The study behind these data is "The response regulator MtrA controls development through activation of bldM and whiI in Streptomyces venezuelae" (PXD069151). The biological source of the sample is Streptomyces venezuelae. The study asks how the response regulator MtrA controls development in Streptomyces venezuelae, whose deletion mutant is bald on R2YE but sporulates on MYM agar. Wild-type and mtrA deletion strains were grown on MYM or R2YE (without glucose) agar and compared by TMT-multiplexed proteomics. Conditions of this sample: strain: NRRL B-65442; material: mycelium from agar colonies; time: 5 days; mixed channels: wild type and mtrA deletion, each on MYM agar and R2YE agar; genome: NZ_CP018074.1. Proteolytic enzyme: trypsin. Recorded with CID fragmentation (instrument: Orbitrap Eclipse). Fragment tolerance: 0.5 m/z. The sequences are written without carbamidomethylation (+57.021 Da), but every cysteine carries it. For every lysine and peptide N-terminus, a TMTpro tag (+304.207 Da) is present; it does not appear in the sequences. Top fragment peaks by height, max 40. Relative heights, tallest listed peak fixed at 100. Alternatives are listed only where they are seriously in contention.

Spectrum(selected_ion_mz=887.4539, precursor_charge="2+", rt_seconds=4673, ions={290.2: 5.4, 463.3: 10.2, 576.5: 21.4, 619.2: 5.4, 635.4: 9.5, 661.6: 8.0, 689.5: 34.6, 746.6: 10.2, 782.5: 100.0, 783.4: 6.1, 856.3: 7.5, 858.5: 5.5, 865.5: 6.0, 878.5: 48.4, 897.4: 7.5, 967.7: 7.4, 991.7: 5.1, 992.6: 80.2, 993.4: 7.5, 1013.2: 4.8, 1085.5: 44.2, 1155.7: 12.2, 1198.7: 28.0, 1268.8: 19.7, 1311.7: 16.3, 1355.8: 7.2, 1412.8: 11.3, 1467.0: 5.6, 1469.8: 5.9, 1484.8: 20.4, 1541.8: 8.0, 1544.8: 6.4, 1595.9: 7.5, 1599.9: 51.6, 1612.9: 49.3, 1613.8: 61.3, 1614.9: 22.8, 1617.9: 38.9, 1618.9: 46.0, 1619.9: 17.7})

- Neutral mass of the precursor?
  (m/z − 1.00728) × 2 = 1772.893 Da.

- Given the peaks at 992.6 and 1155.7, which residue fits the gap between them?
  The spacing of 163.1 matches tyrosine (Y), whose residue mass is 163.1.

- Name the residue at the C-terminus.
  R, arginine.

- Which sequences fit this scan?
    GTLIGMDYLSEDR	0.85
  GTLLGMDYLSEDR	0.15

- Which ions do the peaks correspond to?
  [(290.2, "y2"), (463.3, "b2"), (576.5, "b3"), (661.6, "a4"), (689.5, "b4"), (746.6, "b5"), (782.5, "y6"), (783.4, "y6 13C"), (878.5, "precursor-18^2"), (897.4, "y7"), (992.6, "b7"), (1085.5, "y9"), (1155.7, "b8"), (1198.7, "y10"), (1268.8, "b9"), (1311.7, "y11"), (1355.8, "b10"), (1412.8, "y12"), (1467.0, "b11-18"), (1484.8, "b11"), (1599.9, "b12")]

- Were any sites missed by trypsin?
  It has none.

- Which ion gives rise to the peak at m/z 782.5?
  Ion y6 is the peak at m/z 782.5: the last 6 residues (YLSEDR), charge 1+.

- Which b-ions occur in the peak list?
  b2, b3, b4, b5, b7, b8, b9, b10, b11 and b12.